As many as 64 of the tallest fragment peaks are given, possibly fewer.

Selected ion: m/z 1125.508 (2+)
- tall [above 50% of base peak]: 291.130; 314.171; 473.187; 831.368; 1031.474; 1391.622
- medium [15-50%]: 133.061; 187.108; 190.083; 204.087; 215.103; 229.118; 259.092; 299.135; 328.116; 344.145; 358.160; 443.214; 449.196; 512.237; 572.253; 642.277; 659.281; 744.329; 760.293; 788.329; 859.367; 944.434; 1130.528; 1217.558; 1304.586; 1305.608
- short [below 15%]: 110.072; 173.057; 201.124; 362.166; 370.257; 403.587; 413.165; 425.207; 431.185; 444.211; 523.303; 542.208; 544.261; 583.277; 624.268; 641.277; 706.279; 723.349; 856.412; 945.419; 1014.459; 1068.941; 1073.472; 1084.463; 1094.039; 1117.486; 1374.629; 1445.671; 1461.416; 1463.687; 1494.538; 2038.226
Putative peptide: VDVEESEASSSVSISHSASATGN (prob. 0.99)
Elemental formula: C89H144N26O42
Calculated monoisotopic mass: 2248.9931 Da
From protein: Lamin-B1 (LMNB1, P20700)
Position in protein: 419-441
Precursor neutral mass: 2249.001 Da
Labelled peaks: imm. H = 110.072, y_1+ = 133.061, y_2-NH3+ = 173.057, a_2+ = 187.108, y_2+ = 190.083, int(SI) = 201.124, b_2+ = 215.103, int(VE) = 229.118, int(EE) = 259.092, y_3+ = 291.130, b_3+ = 314.171, int(DVE) = 344.145, int(VEE) = 358.160, y_4+ = 362.166, b_4-H2O+ = 425.207, y_5-H2O+ = 431.185, b_4+ = 443.214, y_5+ = 449.196, int(DVEE) = 473.187, a_5+ = 544.261, b_5+ = 572.253, b_6-H2O+ = 641.277, b_6+ = 659.281, y_8+ = 744.329, b_7+ = 788.329, y_9+ = 831.368, b_8+ = 859.367, y_10+ = 944.434, y_11-NH3+ = 1014.459, y_11+ = 1031.474, y_12+ = 1130.528, y_13+ = 1217.558, y_14+ = 1304.586, y_15-NH3+ = 1374.629, y_15+ = 1391.622, y_16-NH3+ = 1445.671

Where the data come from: organism=Homo sapiens. Sample details: material: formalin-fixed paraffin-embedded tumor tissue; clinical group: diffuse large B-cell lymphoma; mixed: patient tumor and super-SILAC cell line standard; extract: tryptic peptides, strong anion exchange fractionation. Fragmentation = HCD.